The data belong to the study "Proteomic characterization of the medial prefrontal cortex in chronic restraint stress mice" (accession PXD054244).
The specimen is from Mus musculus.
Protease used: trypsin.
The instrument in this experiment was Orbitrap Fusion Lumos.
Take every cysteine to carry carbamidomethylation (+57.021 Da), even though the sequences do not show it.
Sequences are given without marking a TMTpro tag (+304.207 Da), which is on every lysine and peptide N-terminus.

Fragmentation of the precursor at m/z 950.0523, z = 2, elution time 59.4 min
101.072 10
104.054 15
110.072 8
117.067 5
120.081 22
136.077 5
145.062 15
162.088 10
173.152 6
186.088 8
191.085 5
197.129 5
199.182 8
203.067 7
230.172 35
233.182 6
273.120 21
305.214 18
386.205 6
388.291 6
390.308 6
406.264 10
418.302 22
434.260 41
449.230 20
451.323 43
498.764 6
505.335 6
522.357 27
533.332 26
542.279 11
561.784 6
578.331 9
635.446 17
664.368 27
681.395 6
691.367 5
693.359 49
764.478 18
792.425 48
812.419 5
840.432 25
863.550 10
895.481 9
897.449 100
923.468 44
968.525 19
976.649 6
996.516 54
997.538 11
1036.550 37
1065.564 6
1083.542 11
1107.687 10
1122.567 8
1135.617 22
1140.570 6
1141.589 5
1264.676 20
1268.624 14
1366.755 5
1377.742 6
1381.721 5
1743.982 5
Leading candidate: EVMQMLVELAK
Reliability: 99%
Alternative assignments: none
Mods: only the fixed ones
Chemical formula: C72[13C]14H149N15[15N]4O23S2
Calculated mass: 1898.0866 Da
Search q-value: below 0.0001
Marked peaks: 792.425 b4; 923.468 b5; 451.323 y1; 434.260 b1; 1036.550 b6; 664.368 b3; 522.357 y2; 533.332 b2; 1135.617 b7; 1264.676 b8; 764.478 y4; 305.214 intact tag; 635.446 y3; 104.054 M immonium; 406.264 a1; 101.072 Q immonium; 863.550 y5; 1107.687 y7; 976.649 y6; 1377.742 b9; 505.335 a2; 1366.755 y9